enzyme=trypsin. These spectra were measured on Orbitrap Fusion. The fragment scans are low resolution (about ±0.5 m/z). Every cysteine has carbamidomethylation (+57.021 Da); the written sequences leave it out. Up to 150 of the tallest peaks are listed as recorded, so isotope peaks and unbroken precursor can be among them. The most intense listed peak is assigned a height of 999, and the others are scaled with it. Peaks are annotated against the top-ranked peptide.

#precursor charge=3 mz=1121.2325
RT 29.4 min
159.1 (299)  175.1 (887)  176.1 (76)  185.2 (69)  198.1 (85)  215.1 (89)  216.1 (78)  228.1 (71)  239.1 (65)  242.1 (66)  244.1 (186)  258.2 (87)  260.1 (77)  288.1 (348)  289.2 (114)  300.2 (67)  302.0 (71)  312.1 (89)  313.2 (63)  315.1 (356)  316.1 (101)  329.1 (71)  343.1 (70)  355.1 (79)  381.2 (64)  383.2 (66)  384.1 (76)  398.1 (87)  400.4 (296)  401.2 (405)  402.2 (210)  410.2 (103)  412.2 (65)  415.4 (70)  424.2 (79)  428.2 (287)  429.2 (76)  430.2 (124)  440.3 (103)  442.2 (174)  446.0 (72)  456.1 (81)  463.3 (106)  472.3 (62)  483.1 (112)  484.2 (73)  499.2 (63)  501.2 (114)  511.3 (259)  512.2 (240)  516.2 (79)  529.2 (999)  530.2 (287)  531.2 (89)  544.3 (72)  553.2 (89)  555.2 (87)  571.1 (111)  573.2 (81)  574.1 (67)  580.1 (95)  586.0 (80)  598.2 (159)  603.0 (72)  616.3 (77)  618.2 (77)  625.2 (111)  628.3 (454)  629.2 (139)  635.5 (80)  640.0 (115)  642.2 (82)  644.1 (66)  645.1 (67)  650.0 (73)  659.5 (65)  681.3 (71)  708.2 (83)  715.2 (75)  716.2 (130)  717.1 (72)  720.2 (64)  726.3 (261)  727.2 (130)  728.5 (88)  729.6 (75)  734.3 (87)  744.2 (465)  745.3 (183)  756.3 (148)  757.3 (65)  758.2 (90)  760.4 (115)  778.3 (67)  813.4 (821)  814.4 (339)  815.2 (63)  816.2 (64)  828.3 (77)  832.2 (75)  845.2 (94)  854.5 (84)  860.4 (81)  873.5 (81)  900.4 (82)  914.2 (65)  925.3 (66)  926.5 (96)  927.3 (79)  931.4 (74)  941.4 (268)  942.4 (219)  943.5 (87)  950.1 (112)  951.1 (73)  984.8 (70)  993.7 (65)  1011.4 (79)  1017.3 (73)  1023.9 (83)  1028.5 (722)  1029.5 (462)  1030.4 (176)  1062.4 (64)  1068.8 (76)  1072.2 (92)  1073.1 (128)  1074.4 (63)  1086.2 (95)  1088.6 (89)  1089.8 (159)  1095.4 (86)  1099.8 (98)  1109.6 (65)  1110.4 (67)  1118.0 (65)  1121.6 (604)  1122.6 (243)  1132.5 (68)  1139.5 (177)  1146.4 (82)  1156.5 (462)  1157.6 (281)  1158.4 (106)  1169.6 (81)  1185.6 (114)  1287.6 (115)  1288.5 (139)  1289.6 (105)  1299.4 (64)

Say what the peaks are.
y(1) +R 175.1, y(2) +I 288.1, y(3) +L 401.2, y(5) +VQ 628.3, y(6) +Q 756.3, y(7) +G 813.4, y(8) +Q 941.4, y(9) +S 1028.5, y(10) +Q 1156.5, y(11) +M 1287.6, b(3) +SGV 244.1, b(4) +A 315.1, b(5) +L 428.2, b(7) +TS 616.3, b(8) +Q 744.2, b(13) 1185.6, y(3)-18 383.2, y(10)-17 1139.5, b(7)-18 598.2, b(8)-18 726.3, a(6) 501.2, y(4)-18 or b(6)-18 511.3, y(4) or b(6) 529.2, a(10) or b(20)-18^2 900.4, imm(W) 159.1, b(5) M+1 429.2, y(5) M+1 629.2, b(8) M+1 745.3, y(6) M+1 757.3, y(7) M+1 814.4, y(9) M+1 1029.5, y(10) M+1 1157.6

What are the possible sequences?
SGVALTSQPSSAVISSSNSGAWMQSQGQVQLIR
Probability correct: 99%

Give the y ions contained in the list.
y1, y2, y3, y5, y6, y7, y8, y9, y10 and y11.

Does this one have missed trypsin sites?
There are none.

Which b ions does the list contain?
b3, b4, b5, b7, b8 and b13.